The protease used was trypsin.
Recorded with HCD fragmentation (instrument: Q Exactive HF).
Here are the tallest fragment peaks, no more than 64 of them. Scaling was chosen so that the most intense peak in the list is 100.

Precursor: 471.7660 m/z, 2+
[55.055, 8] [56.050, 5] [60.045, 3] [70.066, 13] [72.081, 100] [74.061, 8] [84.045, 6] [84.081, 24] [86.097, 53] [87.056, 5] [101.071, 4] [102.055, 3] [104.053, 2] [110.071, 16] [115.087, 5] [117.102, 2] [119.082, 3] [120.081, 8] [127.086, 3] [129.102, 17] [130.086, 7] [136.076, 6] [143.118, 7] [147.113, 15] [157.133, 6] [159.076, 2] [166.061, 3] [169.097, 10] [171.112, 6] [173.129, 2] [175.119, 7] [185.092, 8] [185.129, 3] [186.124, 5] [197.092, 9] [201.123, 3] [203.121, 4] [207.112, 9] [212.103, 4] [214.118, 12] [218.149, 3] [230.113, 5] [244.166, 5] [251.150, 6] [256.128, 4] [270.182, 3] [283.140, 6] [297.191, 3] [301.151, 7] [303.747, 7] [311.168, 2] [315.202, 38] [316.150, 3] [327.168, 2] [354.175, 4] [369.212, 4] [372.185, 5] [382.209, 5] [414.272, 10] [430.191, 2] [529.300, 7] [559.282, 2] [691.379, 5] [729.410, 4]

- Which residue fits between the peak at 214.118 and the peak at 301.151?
  Spacing 87.033 -> serine (S), residue mass 87.032.

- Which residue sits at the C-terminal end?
  Lysine, written K.

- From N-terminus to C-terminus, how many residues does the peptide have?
  Its length is 9 residues.

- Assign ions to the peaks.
  147.113 y1, 218.149 y2, 315.202 y3, 414.272 y4, 529.300 y5, 729.410 y7, 214.118 b2, 301.151 b3, 129.102 y1-H2O, 130.086 y1-NH3, 201.123 y2-NH3, 297.191 y3-H2O, 197.092 b2-NH3, 283.140 b3-H2O, 186.124 a2, 169.097 PA internal, 316.150 SLD internal, 430.191 NSLD internal, 60.045 Imm-S, 70.066 Imm-P, 72.081 Imm-V, 84.081 Imm-K-NH3, 86.097 Imm-L/I, 87.056 Imm-N

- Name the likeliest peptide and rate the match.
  {"VNSLDVPAK": "firm"}